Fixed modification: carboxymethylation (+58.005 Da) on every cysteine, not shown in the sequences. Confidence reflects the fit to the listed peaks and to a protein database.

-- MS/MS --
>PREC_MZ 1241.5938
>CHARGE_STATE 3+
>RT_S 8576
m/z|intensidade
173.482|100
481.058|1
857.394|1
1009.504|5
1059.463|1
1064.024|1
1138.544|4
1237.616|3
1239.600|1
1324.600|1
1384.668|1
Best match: VSAENEAGVSDPSEILGPLTADDAFVEPTMDLSAFK, uncertain, 60%
Precursor neutral mass: 3721.760 Da
Matched peaks:
1009.504 y9
1138.544 y10
1237.616 y11
1059.463 b11
857.394 b9
1384.668 y12

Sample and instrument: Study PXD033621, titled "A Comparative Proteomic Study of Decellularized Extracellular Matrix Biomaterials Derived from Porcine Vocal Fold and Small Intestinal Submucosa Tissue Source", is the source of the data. Material from Sus scrofa was analysed. Conditions of this sample: material: vocal fold; treatment: native (not decellularized). The sample was digested using trypsin. Measurements were performed with Orbitrap Fusion as the instrument.